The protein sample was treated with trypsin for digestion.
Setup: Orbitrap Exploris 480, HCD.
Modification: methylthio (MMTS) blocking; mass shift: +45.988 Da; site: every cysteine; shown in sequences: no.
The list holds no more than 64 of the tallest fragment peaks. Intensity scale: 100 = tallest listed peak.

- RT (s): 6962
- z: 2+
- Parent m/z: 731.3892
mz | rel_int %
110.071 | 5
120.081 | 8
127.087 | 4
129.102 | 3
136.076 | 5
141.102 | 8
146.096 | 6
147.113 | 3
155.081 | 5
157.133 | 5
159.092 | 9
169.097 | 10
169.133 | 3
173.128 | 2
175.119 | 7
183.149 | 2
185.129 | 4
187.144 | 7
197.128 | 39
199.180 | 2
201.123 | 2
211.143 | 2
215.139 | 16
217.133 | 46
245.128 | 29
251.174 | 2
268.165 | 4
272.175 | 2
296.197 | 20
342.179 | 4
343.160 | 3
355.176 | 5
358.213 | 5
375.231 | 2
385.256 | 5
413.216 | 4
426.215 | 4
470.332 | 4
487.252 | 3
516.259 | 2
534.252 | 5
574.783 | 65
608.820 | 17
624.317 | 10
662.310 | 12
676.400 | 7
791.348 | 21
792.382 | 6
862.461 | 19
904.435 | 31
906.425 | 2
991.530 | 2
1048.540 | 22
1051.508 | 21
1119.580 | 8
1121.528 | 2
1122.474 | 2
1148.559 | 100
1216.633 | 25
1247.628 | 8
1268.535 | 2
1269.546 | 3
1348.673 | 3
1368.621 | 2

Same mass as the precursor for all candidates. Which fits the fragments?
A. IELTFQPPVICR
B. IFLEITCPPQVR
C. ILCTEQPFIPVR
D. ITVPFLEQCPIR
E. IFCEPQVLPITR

ITVPFLEQCPIR, choice D. Matches among the b and y ions: 2 for A, 2 for B, 2 for C, 13 for D and 2 for E.

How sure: 0.99
Peak assignments: 120.081 = Imm-F, 173.128 = int(TV-28), 175.119 = y1, 183.149 = int(PI-28), 187.144 = a2, 197.128 = b2-18, 201.123 = int(TV), 211.143 = int(PI), 215.139 = b2, 217.133 = int(PF-28), 245.128 = int(PF), 296.197 = b3-18, 358.213 = int(PFL), 385.256 = y3, 487.252 = int(PFLE), 534.252 = y4, 574.783 = y9(2+), 624.317 = y10(2+), 662.310 = y5, 791.348 = y6, 904.435 = y7, 1051.508 = y8, 1148.559 = y9, 1247.628 = y10, 1348.673 = y11